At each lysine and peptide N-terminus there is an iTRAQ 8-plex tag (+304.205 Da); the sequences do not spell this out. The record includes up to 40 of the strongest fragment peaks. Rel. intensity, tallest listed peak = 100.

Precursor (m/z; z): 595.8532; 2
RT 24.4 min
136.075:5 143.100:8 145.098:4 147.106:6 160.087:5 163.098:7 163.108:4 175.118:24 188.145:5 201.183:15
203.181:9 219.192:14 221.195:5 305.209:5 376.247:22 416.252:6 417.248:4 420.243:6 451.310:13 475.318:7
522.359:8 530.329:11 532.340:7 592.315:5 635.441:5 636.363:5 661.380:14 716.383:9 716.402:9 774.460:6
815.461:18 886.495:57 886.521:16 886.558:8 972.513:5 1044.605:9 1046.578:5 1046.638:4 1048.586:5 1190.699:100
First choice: AVGEILER 99%
Modified residues: only the fixed ones | Elemental formula: C45[13C]7H91N14[15N]O16 | Cleavages seen: 6 of 7 | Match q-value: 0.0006 | Protein's organism: Thermococcus eurythermalis
Matched peaks: 175.118 is y1; 376.247 is b1; 417.248 is y3; 475.318 is b2; 530.329 is y4; 532.340 is b3; 661.380 is b4; 716.402 is y6; 774.460 is b5; 815.461 is y7; 1190.699 is prec

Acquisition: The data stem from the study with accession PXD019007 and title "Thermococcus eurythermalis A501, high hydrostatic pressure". Species sampled: Thermococcus eurythermalis. Sample details: strain: A501; material: cells; medium: Thermococcales rich medium; genome: CP008887-CP008888. Proteins were digested with trypsin. The mass spectrometer used for acquisition was TripleTOF 5600.